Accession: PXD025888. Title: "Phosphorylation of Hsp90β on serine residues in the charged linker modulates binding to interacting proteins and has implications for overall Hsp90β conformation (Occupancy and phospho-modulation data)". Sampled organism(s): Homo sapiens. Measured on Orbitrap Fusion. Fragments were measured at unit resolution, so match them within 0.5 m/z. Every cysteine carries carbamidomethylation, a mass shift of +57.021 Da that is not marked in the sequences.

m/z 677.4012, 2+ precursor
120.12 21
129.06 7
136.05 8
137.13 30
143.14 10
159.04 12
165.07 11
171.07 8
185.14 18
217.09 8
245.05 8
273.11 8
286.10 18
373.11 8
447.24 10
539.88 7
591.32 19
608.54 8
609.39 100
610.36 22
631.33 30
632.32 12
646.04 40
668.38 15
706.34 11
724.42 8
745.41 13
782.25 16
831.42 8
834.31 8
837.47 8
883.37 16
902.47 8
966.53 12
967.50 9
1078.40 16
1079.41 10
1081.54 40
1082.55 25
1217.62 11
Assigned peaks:
185.14 → y1 +R(+10)
286.10 → y2 +T
609.39 → y5 +PLL
724.42 → y6 +D
837.47 → y7 +L
966.53 → y8 +E
1081.54 → y9 +D
1217.62 → y10 +K(+8)
273.11 → b2 +K(+8)K(+8)
745.41 → b6
373.11 → b6²⁺
591.32 → y5-H2O
706.34 → y6-H2O
668.38 → prec-H2O²⁺
610.36 → y5 13C
967.50 → y8 13C
1082.55 → y9 13C
Proposed sequence: K(+8)K(+8)DELDPLLTR(+10) (prob. 0.99)
Mods: a heavy SILAC label on K1, a heavy SILAC label on K2 and a heavy SILAC label on R11
Theoretical neutral mass: 1352.7874 Da
Error: +0.3 ppm
Backbone bonds with an ion: 8 of 10
Source protein: Pre-mRNA-splicing factor CWC22 homolog (CWC22, Q9HCG8)
Protein positions: 118-128